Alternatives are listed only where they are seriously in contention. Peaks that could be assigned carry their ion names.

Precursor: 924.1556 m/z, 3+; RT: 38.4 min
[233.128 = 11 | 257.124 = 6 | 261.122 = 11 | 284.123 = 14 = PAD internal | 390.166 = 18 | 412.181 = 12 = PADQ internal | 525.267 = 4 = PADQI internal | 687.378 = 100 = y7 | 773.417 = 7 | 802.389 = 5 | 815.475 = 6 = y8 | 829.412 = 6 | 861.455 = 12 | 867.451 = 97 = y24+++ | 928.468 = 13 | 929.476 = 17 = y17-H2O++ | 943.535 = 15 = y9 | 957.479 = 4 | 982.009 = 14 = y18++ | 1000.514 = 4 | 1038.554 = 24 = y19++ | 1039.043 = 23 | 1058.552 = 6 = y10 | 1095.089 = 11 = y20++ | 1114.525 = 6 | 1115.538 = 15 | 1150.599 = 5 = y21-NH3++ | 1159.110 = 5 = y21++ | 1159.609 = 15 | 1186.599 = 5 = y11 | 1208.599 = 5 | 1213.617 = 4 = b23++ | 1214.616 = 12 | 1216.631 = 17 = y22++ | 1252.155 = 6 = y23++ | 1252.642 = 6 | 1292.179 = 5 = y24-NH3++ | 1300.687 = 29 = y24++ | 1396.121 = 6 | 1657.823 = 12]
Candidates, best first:
  GLPADQILSRPTTAYQDQKPGTSGLR, very high
Molecular formula: C119H196N36O40; Calculated mass: 2769.4410 Da; Share of listed intensity explained: 67%; Cleavages seen: 13 of 25; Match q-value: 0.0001; Protein: phosphoglucomutase (alpha-D-glucose-1,6-bisphosphate-dependent) (TGGT1_285980A, S7UNX7); Residues: 42-67; Neutral mass: 2769.445 Da; Residues the ladder does not order: G1-L2, S9-Y15, P20-S23, G24-R26

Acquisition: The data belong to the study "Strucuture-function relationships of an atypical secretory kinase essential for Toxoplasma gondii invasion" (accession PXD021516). Taxon: Toxoplasma gondii GT1. Toxoplasma gondii tachyzoites with the rhoptry kinase RON13 knocked down were compared with parental parasites. RON4 was immunoprecipitated and analysed by mass spectrometry to study the RON complex. The study aims to show how RON13 affects phosphorylation and invasion. The digest was prepared with trypsin. Which instrument? Q Exactive Plus.